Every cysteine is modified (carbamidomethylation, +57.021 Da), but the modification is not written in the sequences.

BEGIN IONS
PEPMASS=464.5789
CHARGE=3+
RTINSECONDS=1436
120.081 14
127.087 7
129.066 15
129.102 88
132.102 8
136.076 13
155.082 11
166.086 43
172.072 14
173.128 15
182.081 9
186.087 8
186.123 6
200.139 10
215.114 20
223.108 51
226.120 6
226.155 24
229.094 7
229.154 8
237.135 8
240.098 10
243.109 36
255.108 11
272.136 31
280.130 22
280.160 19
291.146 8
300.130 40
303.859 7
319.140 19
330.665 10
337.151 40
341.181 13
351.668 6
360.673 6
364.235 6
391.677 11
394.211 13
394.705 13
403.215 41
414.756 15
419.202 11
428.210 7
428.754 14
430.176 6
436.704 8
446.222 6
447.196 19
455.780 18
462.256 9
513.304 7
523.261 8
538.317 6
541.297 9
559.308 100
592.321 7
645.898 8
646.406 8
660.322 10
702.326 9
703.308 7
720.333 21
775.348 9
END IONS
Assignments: 132.102 is y1 +L; 462.256 is y4 +KDS; 559.308 is y5 +P; 280.160 is y5²⁺; 129.102 is b2²⁺ +KK; 720.333 is b6; 360.673 is b6²⁺; 541.297 is y5-H2O; 702.326 is b6-H2O; 703.308 is b6-NH3; 351.668 is b6-H2O²⁺; 341.181 is int(PKD)
Candidate: KKCSESIPKDSL
Confidence: 90%
Runners-up: nothing close
Modified residues: only the fixed ones | Chemical formula: C58H102N16O21S | Matched intensity: 28% | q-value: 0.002 | Protein match: Poly [ADP-ribose] polymerase 1 (PARP1, P09874) | Position in protein: 22-33 | Precursor neutral mass: 1390.715 Da | Residues the ladder does not order: C3-S6, K9-S11

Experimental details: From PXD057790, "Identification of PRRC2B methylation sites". Sample origin: Homo sapiens. Experimental condition: strain: HEK 293T; extract: chymotrypsin digest. Enzyme: chymotrypsin. How were the spectra acquired? On Q Exactive, using HCD.